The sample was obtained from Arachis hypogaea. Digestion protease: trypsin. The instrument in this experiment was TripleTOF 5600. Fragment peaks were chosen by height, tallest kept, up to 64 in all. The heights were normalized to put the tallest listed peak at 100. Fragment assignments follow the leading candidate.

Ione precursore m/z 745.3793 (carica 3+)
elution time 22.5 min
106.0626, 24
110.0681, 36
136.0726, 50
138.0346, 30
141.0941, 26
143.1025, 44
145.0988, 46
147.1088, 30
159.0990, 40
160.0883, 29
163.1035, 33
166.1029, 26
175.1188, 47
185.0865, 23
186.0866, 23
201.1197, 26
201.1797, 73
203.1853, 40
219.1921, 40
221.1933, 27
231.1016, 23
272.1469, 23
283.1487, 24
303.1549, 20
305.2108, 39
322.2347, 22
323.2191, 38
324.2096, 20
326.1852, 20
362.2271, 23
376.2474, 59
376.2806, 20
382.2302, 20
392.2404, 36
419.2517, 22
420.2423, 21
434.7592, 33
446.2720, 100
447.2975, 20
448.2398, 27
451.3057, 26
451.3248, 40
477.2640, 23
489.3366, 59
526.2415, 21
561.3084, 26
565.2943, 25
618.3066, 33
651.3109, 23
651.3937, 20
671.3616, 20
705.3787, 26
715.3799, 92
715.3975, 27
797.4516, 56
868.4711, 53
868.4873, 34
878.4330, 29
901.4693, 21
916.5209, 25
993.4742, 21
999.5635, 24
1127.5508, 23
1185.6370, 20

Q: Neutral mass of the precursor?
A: Evaluating 3 × (m/z − 1.00728) gives 2233.116 Da.

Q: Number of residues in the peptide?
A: 18 residues in total.

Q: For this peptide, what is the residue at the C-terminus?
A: R, arginine.

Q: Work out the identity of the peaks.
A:
- 175.1188: y1
- 446.2720: y4
- 561.3084: y5
- 715.3799: y7
- 878.4330: y8
- 993.4742: y9
- 618.3066: y11++
- 376.2474: b1
- 489.3366: b2
- 797.4516: b5
- 868.4873: b6
- 434.7592: b6++
- 272.1469: y5-H2O++
- 305.2108: cleaved tag

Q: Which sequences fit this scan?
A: [+304.2054]-ALHGNAMELDYPGN[+0.9840]ALSR
Conf.: almost certain